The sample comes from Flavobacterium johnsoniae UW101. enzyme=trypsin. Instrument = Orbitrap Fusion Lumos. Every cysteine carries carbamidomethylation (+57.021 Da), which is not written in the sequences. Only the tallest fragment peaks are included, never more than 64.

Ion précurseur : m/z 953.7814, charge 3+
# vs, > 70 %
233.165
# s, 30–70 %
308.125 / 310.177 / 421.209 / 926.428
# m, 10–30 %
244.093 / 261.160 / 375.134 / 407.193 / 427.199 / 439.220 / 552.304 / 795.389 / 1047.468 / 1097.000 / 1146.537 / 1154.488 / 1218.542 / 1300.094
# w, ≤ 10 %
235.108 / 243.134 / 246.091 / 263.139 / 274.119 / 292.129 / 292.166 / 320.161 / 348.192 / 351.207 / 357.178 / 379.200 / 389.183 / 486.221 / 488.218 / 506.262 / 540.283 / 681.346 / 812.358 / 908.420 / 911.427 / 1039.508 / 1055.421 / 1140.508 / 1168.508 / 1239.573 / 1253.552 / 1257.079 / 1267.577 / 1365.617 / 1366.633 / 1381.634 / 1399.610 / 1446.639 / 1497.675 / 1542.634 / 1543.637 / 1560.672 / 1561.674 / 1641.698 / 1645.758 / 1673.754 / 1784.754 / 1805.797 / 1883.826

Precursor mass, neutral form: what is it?
With 1.00728 as the proton mass, (m/z − 1.00728) × 3 = 2858.322 Da.

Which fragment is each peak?
310.177 is y2+ | 439.220 is y3+ | 552.304 is y4+ | 681.346 is y5+ | 795.389 is y6+ | 926.428 is y7+ | 1039.508 is y8+ | 1381.634 is y11+ | 908.420 is y14++ | 1047.468 is y16++ | 1097.000 is y17++ | 1146.537 is y18++ | 1300.094 is y21++ | 261.160 is b2+ | 348.192 is b3+ | 292.166 is y2-H2O+ | 421.209 is y3-H2O+ | 233.165 is a2+ | 235.108 is internal FS | 243.134 is internal EI | 244.093 is internal NE | 246.091 is internal MN | 263.139 is internal YV | 274.119 is internal FSG-H2O | 292.129 is internal FSG | 308.125 is internal SGY | 320.161 is internal GYV | 357.178 is internal NEI | 375.134 is internal MNE | 407.193 is internal SGYV | 486.221 is internal NEIE | 488.218 is internal IMNE

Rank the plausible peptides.
LFSGYVVYDRYDNNNIMNEIEYK
Assignment confidence: 99%

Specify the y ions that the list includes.
y2, y3, y4, y5, y6, y7, y8, y11, y14, y16, y17, y18 and y21.

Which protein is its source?
Uncharacterized protein (Fjoh_2061, A5FI85), residues 35 to 57.

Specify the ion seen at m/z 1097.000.
m/z 1097.000 is assigned as y17++, that is, the last 17 residues (VYDRYDNNNIMNEIEYK), charge 2+.